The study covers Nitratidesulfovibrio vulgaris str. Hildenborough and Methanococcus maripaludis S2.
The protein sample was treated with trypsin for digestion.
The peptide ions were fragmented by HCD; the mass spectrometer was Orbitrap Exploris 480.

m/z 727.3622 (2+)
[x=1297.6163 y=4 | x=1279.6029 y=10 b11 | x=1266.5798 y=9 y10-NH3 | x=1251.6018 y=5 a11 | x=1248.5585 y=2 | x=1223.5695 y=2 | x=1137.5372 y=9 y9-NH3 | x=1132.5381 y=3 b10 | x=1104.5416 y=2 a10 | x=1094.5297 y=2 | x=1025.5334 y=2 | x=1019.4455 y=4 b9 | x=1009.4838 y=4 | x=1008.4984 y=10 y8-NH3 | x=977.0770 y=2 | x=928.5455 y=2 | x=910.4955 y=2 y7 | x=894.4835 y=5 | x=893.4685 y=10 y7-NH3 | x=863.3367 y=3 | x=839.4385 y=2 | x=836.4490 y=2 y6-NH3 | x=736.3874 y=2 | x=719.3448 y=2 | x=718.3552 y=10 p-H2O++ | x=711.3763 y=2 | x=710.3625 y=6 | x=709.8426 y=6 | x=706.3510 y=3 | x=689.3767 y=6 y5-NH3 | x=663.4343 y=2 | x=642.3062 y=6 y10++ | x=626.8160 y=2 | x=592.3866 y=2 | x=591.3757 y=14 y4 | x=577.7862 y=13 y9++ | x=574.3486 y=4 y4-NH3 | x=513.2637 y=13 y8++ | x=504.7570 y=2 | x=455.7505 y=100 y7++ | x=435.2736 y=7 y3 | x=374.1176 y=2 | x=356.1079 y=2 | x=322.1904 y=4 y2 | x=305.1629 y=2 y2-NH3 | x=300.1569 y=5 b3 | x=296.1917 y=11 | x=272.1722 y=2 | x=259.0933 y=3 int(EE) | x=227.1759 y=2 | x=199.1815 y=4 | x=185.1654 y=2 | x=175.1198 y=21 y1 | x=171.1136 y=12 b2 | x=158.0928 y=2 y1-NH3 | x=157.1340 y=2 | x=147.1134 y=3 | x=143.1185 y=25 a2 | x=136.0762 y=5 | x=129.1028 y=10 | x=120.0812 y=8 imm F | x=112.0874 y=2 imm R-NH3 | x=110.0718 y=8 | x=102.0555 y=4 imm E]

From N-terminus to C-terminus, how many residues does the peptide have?
12 residues in total.

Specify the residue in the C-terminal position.
The residue is arginine (R).

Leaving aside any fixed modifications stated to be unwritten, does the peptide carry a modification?
No.

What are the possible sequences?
{"GIEEDGFDRIFR": "secure, 99%"}